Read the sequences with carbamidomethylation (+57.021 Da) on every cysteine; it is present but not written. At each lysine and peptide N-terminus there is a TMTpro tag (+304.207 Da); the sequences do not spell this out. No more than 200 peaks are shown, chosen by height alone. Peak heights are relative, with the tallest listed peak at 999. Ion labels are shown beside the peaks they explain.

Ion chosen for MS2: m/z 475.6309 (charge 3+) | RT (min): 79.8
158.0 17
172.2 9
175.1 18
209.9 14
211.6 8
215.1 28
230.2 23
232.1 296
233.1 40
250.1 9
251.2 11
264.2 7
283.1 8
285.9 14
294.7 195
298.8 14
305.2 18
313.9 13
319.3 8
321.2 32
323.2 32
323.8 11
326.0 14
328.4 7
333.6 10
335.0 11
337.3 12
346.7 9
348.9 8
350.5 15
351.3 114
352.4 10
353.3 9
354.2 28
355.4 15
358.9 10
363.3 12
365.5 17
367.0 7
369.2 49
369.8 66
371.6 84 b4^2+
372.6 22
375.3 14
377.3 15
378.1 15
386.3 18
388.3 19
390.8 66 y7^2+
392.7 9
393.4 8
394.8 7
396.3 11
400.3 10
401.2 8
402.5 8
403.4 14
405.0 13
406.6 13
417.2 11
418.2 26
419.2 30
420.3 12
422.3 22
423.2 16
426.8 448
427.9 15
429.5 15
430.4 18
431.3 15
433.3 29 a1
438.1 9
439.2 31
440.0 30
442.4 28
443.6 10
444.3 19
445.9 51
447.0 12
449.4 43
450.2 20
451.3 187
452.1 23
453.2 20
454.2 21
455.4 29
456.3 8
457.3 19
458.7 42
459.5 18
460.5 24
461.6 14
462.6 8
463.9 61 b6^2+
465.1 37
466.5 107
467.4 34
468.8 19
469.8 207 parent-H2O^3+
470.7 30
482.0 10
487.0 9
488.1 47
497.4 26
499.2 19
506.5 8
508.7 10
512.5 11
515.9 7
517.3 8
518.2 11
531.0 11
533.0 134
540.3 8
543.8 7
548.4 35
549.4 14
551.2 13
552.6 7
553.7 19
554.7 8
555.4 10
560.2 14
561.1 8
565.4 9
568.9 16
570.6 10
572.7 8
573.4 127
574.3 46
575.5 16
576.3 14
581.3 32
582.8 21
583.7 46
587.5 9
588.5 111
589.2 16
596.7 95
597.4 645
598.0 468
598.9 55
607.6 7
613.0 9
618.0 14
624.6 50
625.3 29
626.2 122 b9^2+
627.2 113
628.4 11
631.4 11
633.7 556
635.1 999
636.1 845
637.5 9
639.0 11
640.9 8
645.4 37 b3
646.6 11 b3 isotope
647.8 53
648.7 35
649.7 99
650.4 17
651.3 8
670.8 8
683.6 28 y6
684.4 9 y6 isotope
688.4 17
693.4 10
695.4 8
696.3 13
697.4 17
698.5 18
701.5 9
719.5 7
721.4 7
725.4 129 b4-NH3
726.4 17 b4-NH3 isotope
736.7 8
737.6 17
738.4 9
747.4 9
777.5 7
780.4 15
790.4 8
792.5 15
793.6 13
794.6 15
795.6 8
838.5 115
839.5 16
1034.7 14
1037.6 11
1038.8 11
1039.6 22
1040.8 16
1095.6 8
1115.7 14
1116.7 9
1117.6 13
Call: RLAPSPARPR, 90%
Modifications: only the fixed ones
Calculated monoisotopic mass: 1423.8697 Da
Bonds covered: 4 of 9
Observed mass: 1423.871 Da
Stretches of unproven order: R1-A3, S5-P6, A7-P9

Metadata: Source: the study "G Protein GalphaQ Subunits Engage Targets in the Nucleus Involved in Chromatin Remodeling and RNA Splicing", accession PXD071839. The sample derives from Homo sapiens. The sample: strain: HEK293A; material: cells; extract: streptavidin pulldown of biotinylated proteins; multiplexed conditions: Galphaq(Q209L)-TurboID, Galphaq(wild type)-TurboID, TurboID-CaaX control. Digestion enzyme: trypsin. The peptide ions were fragmented by CID; the mass spectrometer was Orbitrap Fusion. Low-resolution MS/MS; allow 0.5 m/z on fragment masses.